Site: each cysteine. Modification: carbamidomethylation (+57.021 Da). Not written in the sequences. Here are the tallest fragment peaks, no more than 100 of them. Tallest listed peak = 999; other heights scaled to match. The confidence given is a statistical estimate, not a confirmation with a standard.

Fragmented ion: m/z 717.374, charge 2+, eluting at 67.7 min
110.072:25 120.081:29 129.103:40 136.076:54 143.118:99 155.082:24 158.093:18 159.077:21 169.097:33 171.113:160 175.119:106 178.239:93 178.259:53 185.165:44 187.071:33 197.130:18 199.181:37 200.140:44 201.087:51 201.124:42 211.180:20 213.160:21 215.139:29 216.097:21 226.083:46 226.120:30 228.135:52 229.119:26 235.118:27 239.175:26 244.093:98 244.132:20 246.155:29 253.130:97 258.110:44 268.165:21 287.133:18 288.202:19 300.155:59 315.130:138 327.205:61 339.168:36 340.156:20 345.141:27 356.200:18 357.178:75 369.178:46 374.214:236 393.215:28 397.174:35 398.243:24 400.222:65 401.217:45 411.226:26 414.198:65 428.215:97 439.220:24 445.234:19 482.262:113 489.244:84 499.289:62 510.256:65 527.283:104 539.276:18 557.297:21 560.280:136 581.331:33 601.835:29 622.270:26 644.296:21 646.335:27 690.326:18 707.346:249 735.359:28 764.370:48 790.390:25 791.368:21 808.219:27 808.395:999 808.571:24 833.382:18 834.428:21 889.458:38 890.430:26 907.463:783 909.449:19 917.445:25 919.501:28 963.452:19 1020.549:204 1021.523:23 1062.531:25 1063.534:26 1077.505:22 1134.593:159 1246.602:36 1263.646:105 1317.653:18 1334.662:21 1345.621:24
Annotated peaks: y1+ +R 175.119; y2+ +A 246.155; y3+ +Q 374.214; y4+ +D 489.244; y5+ +A 560.280; y6+ +F 707.346; y7+ +T 808.395; y8+ +V 907.463; y9+ +L 1020.549; y10+ +N 1134.593; y11+ +E 1263.646; y12+ +A 1334.662; b2+ +VA 171.113; b3+ +E 300.155; b4+ +N 414.198; b5+ +L 527.283; y1-NH3+ 158.093; y6-NH3+ 690.326; y7-H2O+ 790.390; y7-NH3+ 791.368; y8-H2O+ 889.458; y8-NH3+ 890.430; y8-H2O++ 445.234; y11-NH3+ 1246.602; y12-NH3+ 1317.653; b4-NH3+ 397.174; b5-NH3+ 510.256; a2+ 143.118; a5+ 499.289; internal AD-CO 159.077; internal LV-CO 185.165; internal AD 187.071; internal NL-CO 200.140; internal AE 201.087; internal VT 201.124; internal LV 213.160; internal EN-CO 216.097; internal EN-H2O 226.083; internal NL 228.135; internal EN 244.093; internal AEN 315.130; internal NLV 327.205; internal ENL-H2O 339.168; internal ENL 357.178; internal AENL 428.215; immonium F 120.081
Peptide: VAENLVTFADQAR, probability 99%
Chemical formula: C62H100N18O21; Calculated monoisotopic mass: 1432.7310 Da; Explained intensity: 74%; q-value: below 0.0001

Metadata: The sample under study is from Moorella thermoacetica ATCC 39073. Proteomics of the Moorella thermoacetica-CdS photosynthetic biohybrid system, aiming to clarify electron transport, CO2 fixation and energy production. Proteins extracted with 1% SDS and 8 M urea, sonicated, trypsin digested, C18 spin column cleanup; EASY-nano-LC 1200 coupled to Orbitrap Fusion Lumos, DDA, label-free. Experimental condition: strain: ATCC 39073. The sample was digested using trypsin. Instrument: Orbitrap Fusion Lumos (fragmentation by HCD).